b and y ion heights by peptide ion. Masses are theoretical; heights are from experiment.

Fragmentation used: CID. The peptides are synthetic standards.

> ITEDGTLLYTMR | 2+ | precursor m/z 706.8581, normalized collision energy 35
"1299.625","753" (y11)
"1238.597","538" (b11)
"1198.577","3440" (y10)
"1107.557","645" (b10)
"1069.535","3333" (y9)
"1006.509","1505" (b9)
"954.508","3333" (y8)
"897.486","1398" (y7)
"843.446","2903" (b8)
"796.439","4517" (y6)
"730.362","1827" (b7)
"683.354","8711" (y5)
"650.316","3010" (y11^2)
"617.278","1505" (b6)
"599.792","3547" (y10^2)
"570.270","10000" (y4)
"535.271","323" (y9^2)
"516.230","753" (b5)
"477.758","215" (y8^2)
"459.209","1183" (b4)
"449.247","215" (y7^2)
"407.207","6021" (y3)
"398.723","968" (y6^2)
"344.182","215" (b3)
"306.159","753" (y2)
"215.139","645" (b2)

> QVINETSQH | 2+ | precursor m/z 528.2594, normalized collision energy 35
"927.453","100" (y8)
"900.442","700" (b8)
"828.385","6899" (y7)
"772.384","100" (b7)
"715.301","10000" (y6)
"685.352","500" (b6)
"601.258","3701" (y5)
"584.304","800" (b5)
"472.215","8799" (y4)
"464.230","900" (y8^2)
"455.261","500" (b4)
"414.696","7100" (y7^2)
"371.167","5400" (y3)
"358.154","1100" (y6^2)
"341.218","1300" (b3)
"284.135","400" (y2)
"228.134","3401" (b2)
"156.077","800" (y1)

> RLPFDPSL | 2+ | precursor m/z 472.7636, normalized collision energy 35
"813.425","4900" (b7)
"726.393","900" (b6)
"675.335","1600" (y6)
"629.341","10000" (b5)
"514.314","1300" (b4)
"431.214","1200" (y4)
"407.216","4399" (b7^2)
"363.700","1100" (b6^2)
"316.187","8301" (y3)
"315.174","100" (b5^2)
"270.192","1600" (b2)
"219.134","700" (y2)

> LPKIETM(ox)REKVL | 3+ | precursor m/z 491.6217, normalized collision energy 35
"680.387","10000" (y11^2)
"671.382","4001" (b11^2)
"631.860","4183" (y10^2)
"621.847","2729" (b10^2)
"581.366","546" (b5)
"567.813","3637" (y9^2)
"557.800","728" (b9^2)
"511.271","728" (y8^2)
"452.323","546" (b4)
"446.750","1637" (y7^2)
"415.228","364" (b7^2)
"359.265","364" (y3)
"339.239","364" (b3)
"244.658","1091" (y4^2)
"231.170","364" (y2)
"226.665","364" (b4^2)
"211.144","546" (b2)

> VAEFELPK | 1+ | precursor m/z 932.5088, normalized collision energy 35
"833.440","500" (y7)
"786.403","1000" (b7)
"762.403","2000" (y6)
"689.350","10000" (b6)
"633.361","6001" (y5)
"576.266","5898" (b5)
"486.292","1500" (y4)
"447.224","1400" (b4)
"357.250","3101" (y3)
"300.155","900" (b3)

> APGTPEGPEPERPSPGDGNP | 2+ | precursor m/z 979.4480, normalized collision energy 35
"1789.799","200" (y18)
"1631.730","1700" (y16)
"1534.677","200" (y15)
"1405.634","2700" (y14)
"1348.613","1700" (y13)
"1122.517","5000" (y11)
"1062.474","1899" (b11)
"943.929","1400" (y19^2)
"933.431","200" (b10)
"896.422","6001" (y9)
"895.403","1400" (y18^2)
"866.892","900" (y17^2)
"836.378","1801" (b9)
"816.368","10000" (y16^2)
"703.321","700" (y14^2)
"674.810","200" (y13^2)
"610.283","200" (b7)
"561.762","200" (y11^2)
"553.262","700" (b6)
"327.166","200" (b4)

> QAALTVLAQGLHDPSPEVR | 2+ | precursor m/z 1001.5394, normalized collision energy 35
"1827.960","300" (b18)
"1728.891","300" (b17)
"1618.855","400" (y15)
"1517.807","500" (y14)
"1502.796","300" (b15)
"1418.739","1500" (y13)
"1318.711","3999" (b13)
"1305.655","1600" (y12)
"1234.617","900" (y11)
"1203.684","1100" (b12)
"1106.559","2200" (y10)
"1066.625","200" (b11)
"1049.537","600" (y9)
"953.541","200" (b10)
"937.510","800" (y18^2)
"936.453","2000" (y8)
"901.992","500" (y17^2)
"896.520","200" (b9)
"866.473","400" (y16^2)
"809.931","400" (y15^2)
"800.428","300" (b16^2)
"799.394","1500" (y7)
"768.461","200" (b8)
"759.407","200" (y14^2)
"697.424","200" (b7)
"684.367","10000" (y6)
"587.315","200" (y5)
"584.340","200" (b6)
"500.283","400" (y4)

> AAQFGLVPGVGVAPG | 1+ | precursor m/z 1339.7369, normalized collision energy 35
"1264.705","200" (b14)
"1197.663","200" (y13)
"1167.652","10000" (b13)
"1096.615","5000" (b12)
"1069.604","200" (y12)
"997.547","600" (b11)
"940.525","4099" (b10)
"922.536","300" (y11)
"841.457","400" (b9)
"752.430","500" (y9)
"687.382","1801" (b7)
"653.362","7598" (y8)
"588.314","200" (b6)

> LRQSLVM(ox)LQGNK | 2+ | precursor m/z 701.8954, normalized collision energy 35
"1256.678","2500" (b11)
"1142.635","2500" (b10)
"1085.614","10000" (b9)
"957.555","7500" (b8)
"844.471","7500" (b7)
"805.424","2500" (y7)
"598.367","7500" (b5)
"559.320","5000" (y5)
"446.236","2500" (y4)
"318.177","5000" (y3)

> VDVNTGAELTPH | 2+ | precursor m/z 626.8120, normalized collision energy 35
"1153.548","200" (y11)
"1038.521","1700" (y10)
"1000.495","2200" (b10)
"939.453","5698" (y9)
"899.447","7500" (b9)
"825.410","4199" (y8)
"786.363","1400" (b8)
"724.362","10000" (y7)
"667.341","2500" (y6)
"657.320","1300" (b7)
"596.304","6802" (y5)
"586.283","1200" (b6)
"577.278","700" (y11^2)
"529.262","3301" (b5)
"519.764","5098" (y10^2)
"470.230","900" (y9^2)
"467.261","2400" (y4)
"428.214","1801" (b4)
"413.209","300" (y8^2)
"354.177","7998" (y3)
"334.174","600" (y6^2)
"314.171","1200" (b3)
"253.130","2900" (y2)
"215.103","600" (b2)

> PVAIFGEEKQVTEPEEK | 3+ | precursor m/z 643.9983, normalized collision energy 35
"971.520","400" (b9)
"959.468","400" (y8)
"916.967","1100" (y16^2)
"892.441","100" (b16^2)
"867.433","10000" (y15^2)
"843.425","400" (b8)
"831.915","2000" (y14^2)
"831.409","800" (y7)
"827.920","200" (b15^2)
"775.373","3101" (y13^2)
"763.398","100" (b14^2)
"732.341","1200" (y6)
"714.382","500" (b7)
"701.838","1500" (y12^2)
"673.328","100" (y11^2)
"631.293","300" (y5)
"608.806","800" (y10^2)
"599.827","400" (b11^2)
"585.340","200" (b6)
"550.293","400" (b10^2)
"544.285","300" (y9^2)
"528.318","300" (b5)
"502.251","1000" (y4)
"480.238","200" (y8^2)
"381.250","400" (b4)
"276.155","200" (y2)
"268.166","600" (b3)
"197.128","300" (b2)